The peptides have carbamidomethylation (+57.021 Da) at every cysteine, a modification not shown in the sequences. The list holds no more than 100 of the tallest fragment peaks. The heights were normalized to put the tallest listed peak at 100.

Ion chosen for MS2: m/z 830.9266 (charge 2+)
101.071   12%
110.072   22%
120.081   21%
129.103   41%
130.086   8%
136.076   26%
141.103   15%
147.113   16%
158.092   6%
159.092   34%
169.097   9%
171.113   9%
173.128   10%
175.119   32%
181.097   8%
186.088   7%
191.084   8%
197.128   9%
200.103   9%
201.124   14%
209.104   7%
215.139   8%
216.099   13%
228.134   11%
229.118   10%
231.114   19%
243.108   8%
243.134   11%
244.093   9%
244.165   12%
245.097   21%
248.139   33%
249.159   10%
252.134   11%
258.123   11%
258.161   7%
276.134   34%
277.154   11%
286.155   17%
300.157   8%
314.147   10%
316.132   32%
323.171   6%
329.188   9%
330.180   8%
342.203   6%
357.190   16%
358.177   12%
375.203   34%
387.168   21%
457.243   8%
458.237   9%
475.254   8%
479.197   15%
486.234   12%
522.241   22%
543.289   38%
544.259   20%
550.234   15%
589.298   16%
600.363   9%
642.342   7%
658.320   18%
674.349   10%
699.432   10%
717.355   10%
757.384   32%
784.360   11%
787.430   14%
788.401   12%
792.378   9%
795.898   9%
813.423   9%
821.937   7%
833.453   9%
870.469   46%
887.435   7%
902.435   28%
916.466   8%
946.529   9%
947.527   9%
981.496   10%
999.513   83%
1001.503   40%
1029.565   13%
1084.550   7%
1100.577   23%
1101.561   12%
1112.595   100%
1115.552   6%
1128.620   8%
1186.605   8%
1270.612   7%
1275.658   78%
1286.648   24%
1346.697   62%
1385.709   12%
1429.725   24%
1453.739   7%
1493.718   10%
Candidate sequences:
1) QFVWVVNAQNQAEK: 99%
Molecular formula: C75H113N21O22 | Calculated mass: 1659.8369 Da | Precursor error: +1.0 ppm | Share of listed intensity explained: 30% | Bond coverage: 11 of 13 | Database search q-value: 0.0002 | Taxon: Vibrio cholerae | Order not shown by the fragments: Q1-F2, Q11-A12
Explained peaks:
y1-H2O+ 129.10
y9+ 1001.50
b3+ 375.20
W immonium 159.09
b2+ 276.13
a2+ 248.14
y8+ 902.44
y11+ 1286.65
y10+ 1100.58
F immonium 120.08
b4-NH3+ 544.26
y1+ 147.11
y5+ 589.30
b3-H2O+ 357.19
b3-NH3+ 358.18
b12+ 1385.71
y7+ 788.40
a1+ 101.07
b2-H2O+ 258.12
int(NAQ) 314.15
y6+ 717.36
y3-H2O+ 329.19
y4-H2O+ 457.24
b10+ 1186.61
y4+ 475.25
y1-NH3+ 130.09
b5-H2O+ 642.34

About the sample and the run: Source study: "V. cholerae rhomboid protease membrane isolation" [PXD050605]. Organism of origin: Vibrio cholerae O1 biovar El Tor str. N16961. Experimental condition: strain: N16961; material: membrane fraction; fraction: gel band 10. For digestion, trypsin was used. Instrument for these spectra: Orbitrap Fusion Lumos.